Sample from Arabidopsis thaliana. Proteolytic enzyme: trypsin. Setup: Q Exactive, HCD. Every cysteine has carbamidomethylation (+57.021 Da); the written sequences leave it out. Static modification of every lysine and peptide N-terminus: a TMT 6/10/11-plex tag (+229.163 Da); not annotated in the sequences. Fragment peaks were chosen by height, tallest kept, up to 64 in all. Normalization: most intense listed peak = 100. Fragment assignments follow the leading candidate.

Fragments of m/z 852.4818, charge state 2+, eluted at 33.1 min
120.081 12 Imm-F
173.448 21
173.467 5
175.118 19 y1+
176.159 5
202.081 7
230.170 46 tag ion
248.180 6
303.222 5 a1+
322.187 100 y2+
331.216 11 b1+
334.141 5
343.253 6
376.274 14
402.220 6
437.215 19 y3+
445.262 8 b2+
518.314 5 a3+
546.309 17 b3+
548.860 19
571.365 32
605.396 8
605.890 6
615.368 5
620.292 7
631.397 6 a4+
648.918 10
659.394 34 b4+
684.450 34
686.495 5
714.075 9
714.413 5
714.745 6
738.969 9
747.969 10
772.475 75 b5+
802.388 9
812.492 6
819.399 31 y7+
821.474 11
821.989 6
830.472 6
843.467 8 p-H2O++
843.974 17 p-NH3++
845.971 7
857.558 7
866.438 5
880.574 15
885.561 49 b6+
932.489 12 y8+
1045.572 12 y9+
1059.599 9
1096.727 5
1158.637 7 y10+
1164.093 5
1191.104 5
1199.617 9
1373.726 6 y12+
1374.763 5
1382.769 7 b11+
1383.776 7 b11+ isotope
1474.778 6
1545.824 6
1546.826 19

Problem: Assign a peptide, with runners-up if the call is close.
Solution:
- TNTLLIPLGDDFR (prob. 0.99)